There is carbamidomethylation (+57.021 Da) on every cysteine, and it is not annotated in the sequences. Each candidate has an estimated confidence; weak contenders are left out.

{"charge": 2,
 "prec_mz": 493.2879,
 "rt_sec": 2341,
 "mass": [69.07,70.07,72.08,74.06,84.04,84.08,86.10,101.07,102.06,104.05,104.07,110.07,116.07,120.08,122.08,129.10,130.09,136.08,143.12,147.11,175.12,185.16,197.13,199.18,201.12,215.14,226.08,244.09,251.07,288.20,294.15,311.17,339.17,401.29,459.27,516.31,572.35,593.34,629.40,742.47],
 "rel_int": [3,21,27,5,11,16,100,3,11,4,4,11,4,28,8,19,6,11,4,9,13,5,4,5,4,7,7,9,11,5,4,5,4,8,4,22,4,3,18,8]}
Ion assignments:
- 86.10: imm L/I
- 516.31: y4
- 629.40: y5
- 175.12: y1
- 102.06: a1
- 84.04: imm E-H2O
- 244.09: b2
- 742.47: y6
- 401.29: y3
- 226.08: b2-H2O
- 288.20: y2
- 339.17: b3-H2O
Matches:
- ENIIDILR - 0.99
Modifications: none | Formula: C43H76N12O14 | Calculated mass: 984.5604 Da | Mass error: +0.9 ppm | Explained intensity: 48% | Bonds covered: 6 of 7 | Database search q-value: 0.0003 | Precursor neutral mass: 984.561 Da | Order not fixed by the main ion series: E1-N2

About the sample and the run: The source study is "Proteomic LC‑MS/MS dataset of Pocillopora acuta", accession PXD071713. Species of origin: Pocillopora acuta. Recorded for this sample: material: whole larvae (pool of 10); time: planula larva. Digestion: trypsin. Instrument = Q Exactive HF; fragmentation = HCD.